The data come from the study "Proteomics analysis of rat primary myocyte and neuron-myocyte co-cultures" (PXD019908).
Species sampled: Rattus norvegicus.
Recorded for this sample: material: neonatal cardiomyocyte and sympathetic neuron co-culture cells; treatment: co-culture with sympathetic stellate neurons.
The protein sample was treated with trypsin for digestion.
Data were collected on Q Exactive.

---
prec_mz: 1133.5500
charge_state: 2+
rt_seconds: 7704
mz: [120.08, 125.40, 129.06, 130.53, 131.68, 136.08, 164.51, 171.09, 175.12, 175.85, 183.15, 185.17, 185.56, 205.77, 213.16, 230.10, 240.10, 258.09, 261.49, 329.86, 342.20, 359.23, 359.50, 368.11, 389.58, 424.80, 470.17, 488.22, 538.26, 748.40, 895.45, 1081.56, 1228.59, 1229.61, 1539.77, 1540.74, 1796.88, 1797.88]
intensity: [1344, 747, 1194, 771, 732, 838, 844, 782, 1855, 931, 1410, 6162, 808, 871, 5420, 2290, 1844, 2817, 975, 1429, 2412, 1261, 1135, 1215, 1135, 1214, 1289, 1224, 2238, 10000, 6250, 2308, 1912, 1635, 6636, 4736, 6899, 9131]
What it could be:
1) IVEQPC[Carbamidomethyl]PDVFWFPIFSER | 99%
Formula: C108H152N24O28S | Matched intensity: 55% | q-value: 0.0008 | Source protein: Procollagen-lysine,2-oxoglutarate 5-dioxygenase 2 (Plod2, Q811A3) | Location: 557-574
Fragment annotation:
* 120.08 = Imm-F
* 175.12 = y1
* 185.17 = a2
* 213.16 = b2
* 230.10 = int(PC[Carbamidomethyl]-CO)
* 258.09 = int(PC[Carbamidomethyl])
* 342.20 = b3
* 470.17 = int(PC[Carbamidomethyl]PD)
* 538.26 = y4
* 748.40 = y6
* 895.45 = y7
* 1081.56 = y8
* 1228.59 = y9
* 1539.77 = y12